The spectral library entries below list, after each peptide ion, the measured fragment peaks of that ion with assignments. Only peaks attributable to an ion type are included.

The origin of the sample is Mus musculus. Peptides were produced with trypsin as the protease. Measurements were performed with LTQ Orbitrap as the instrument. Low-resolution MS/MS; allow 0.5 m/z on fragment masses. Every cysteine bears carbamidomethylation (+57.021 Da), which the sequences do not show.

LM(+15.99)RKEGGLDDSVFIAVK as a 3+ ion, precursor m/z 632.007
246.29 235 y2
299.38 260 y3-18
317.28 232 y3
430.47 179 y4
508.86 336 b9(2+)
566.50 260 b10(2+)
577.37 171 y5
611.04 831 y12(2+)
659.49 283 b12(2+) or y6-17
676.56 358 y6
763.46 974 y7
764.40 364 y7+i
824.91 150 b15(2+)
878.57 999 y8
879.71 398 y8+i
901.50 160 b8
993.70 224 y9
Confidence: very strong, 99%